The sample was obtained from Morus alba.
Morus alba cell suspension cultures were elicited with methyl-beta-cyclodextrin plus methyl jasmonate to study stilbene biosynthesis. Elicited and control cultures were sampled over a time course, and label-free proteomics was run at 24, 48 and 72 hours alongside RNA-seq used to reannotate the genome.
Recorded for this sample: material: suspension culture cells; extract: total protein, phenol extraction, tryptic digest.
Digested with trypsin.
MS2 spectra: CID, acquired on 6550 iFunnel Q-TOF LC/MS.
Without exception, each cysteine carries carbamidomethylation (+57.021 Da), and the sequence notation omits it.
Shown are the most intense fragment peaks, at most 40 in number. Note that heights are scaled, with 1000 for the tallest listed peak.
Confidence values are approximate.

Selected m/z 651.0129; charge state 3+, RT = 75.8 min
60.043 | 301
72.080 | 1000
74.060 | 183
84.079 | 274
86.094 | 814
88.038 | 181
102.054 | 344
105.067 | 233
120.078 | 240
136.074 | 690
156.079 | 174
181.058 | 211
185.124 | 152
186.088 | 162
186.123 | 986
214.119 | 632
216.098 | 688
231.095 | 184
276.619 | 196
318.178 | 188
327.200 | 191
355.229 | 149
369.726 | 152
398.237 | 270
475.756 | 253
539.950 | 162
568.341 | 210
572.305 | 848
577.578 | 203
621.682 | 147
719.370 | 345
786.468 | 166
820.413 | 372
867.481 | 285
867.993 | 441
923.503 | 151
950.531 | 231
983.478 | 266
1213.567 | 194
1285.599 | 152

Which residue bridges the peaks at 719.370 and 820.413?
The spacing of 101.043 matches threonine (T), whose residue mass is 101.048.

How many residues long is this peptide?
A total of 18 residues.

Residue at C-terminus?
Lysine, K.

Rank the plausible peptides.
NVLAVAVATEYTFPQAEK
Estimated confidence: confident, 99%
Alternatives: -

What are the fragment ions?
Imm-V: 72.080
y1++: 74.060
Imm-L/I: 86.094
Imm-E: 102.054
Imm-F: 120.078
Imm-Y: 136.074
a2: 186.123
b2: 214.119
int. TE: 231.095
b3: 327.200
b4: 398.237
b6: 568.341
y5: 572.305
y6: 719.370
y7: 820.413
b10-H2O: 950.531
y8: 983.478
y10: 1213.567

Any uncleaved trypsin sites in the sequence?
No site was missed.

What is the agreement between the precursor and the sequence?
The mass error is +3.6 ppm, as the calculated m/z is 651.0106.

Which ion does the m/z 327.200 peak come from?
That peak, m/z 327.200, is b3: the first 3 residues (NVL), charge 1+.

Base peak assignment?
That's Imm-V at m/z 72.080, in other words the immonium ion of valine.